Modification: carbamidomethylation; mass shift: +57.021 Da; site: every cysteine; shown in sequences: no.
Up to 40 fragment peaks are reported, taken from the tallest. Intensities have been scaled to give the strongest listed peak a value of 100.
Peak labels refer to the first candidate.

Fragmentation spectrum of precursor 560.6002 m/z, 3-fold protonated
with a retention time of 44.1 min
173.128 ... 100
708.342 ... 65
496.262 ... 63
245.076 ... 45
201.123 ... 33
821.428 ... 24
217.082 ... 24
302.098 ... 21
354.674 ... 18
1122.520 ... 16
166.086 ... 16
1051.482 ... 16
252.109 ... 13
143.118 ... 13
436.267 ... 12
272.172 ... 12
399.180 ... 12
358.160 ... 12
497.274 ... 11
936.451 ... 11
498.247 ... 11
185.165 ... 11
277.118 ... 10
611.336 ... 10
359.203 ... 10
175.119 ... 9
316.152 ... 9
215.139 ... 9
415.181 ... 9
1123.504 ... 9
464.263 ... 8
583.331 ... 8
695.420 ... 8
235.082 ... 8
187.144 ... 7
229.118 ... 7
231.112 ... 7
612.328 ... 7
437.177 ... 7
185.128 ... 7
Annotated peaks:
a2 173.128
y1 175.119
int. LA 185.128
b2 201.123
int. DE-CO 217.082
int. LD 229.118
int. DE 245.076
y2 272.172
int. ADD 302.098
b3 316.152
y6 2+ 354.674
int. LDE 358.160
y3 359.203
int. LADD 415.181
int. PDHS 437.177
y4 496.262
y6 708.342
y7 821.428
y8 936.451
y9 1051.482
y10 1122.520
Candidate sequences:
1. SLDELADDLPDHSPR (99%)
Chemical formula: C70H110N20O28
Monoisotopic mass: 1678.7798 Da
Bonds covered: 11 of 14
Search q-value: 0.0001
Species: Madurella mycetomatis
Neutral mass: 1678.779 Da

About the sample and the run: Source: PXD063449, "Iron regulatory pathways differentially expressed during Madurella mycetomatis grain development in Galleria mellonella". The sample analysed here came from Madurella mycetomatis. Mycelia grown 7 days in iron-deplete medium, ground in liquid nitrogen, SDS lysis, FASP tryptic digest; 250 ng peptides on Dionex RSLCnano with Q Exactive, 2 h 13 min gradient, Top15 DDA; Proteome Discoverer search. Experimental condition: strain: MM55; material: mycelia; treatment: iron limitation; time: 7 days; medium: iron-deplete yeast nitrogen base with glucose and glutamine, pH 6.5; extract: SDS lysate, FASP tryptic digest. Digestion was done with trypsin. Note that the data were acquired on Q Exactive with HCD fragmentation.